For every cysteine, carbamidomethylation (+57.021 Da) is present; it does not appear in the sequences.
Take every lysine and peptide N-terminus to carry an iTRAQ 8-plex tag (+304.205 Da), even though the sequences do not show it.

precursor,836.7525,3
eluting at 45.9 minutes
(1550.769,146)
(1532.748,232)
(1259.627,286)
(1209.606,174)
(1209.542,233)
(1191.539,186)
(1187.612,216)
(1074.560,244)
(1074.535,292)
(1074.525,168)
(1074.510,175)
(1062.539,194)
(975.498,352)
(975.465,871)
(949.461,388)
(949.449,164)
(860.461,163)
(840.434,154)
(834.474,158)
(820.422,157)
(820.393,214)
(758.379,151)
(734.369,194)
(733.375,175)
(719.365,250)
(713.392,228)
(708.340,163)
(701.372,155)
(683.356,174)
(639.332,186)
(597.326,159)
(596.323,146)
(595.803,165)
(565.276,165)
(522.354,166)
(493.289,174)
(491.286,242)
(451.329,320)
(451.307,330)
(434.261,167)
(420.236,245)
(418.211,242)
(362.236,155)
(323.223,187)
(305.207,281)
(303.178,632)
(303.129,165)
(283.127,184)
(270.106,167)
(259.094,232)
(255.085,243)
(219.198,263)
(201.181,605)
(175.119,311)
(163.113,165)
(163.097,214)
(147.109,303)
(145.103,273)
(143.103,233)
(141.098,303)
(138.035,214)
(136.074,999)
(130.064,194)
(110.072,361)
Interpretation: TSYGFDVLLSSTNSPAFNAGR
Match probability: 0.90
Other candidates: -
Molecular formula: C104[13C]7H170N29[15N]O36 | Error: -9.7 ppm | Cleavages seen: 7 of 20 | Neutral mass: 2507.236 Da
Fragment matches:
(1550.769,146) "n/a"
(1532.748,232) "n/a"
(1259.627,286) "n/a"
(1209.606,174) "n/a"
(1209.542,233) "n/a"
(1191.539,186) "y(12)-NH3"
(1187.612,216) "b(8)"
(1074.560,244) "n/a"
(1074.535,292) "b(7)"
(1074.525,168) "n/a"
(1074.510,175) "n/a"
(1062.539,194) "n/a"
(975.498,352) "n/a"
(975.465,871) "b(6)"
(949.461,388) "n/a"
(949.449,164) "n/a"
(860.461,163) "b(5)"
(840.434,154) "n/a"
(834.474,158) "n/a"
(820.422,157) "n/a"
(820.393,214) "n/a"
(758.379,151) "n/a"
(734.369,194) "n/a"
(733.375,175) "n/a"
(719.365,250) "n/a"
(713.392,228) "n/a"
(708.340,163) "n/a"
(701.372,155) "n/a"
(683.356,174) "n/a"
(639.332,186) "n/a"
(597.326,159) "n/a"
(596.323,146) "n/a"
(595.803,165) "n/a"
(565.276,165) "n/a"
(522.354,166) "n/a"
(493.289,174) "b(2)"
(491.286,242) "n/a"
(451.329,320) "n/a"
(451.307,330) "n/a"
(434.261,167) "n/a"
(420.236,245) "n/a"
(418.211,242) "n/a"
(362.236,155) "n/a"
(323.223,187) "n/a"
(305.207,281) "n/a"
(303.178,632) "y(3)"
(303.129,165) "internal STN"
(283.127,184) "n/a"
(270.106,167) "n/a"
(259.094,232) "n/a"
(255.085,243) "n/a"
(219.198,263) "n/a"
(201.181,605) "n/a"
(175.119,311) "y(1)"
(163.113,165) "n/a"
(163.097,214) "n/a"
(147.109,303) "n/a"
(145.103,273) "n/a"
(143.103,233) "n/a"
(141.098,303) "n/a"
(138.035,214) "n/a"
(136.074,999) "immonium Y"
(130.064,194) "n/a"
(110.072,361) "n/a"

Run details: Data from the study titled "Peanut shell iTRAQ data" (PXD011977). Sample source (organism): Arachis hypogaea. Conditions of this sample: run type: fraction series; material: shell; extract: high-pH reversed-phase peptide fraction; itraq channels: mixed treatment conditions. Digestion enzyme: trypsin. MS/MS acquired on TripleTOF 5600.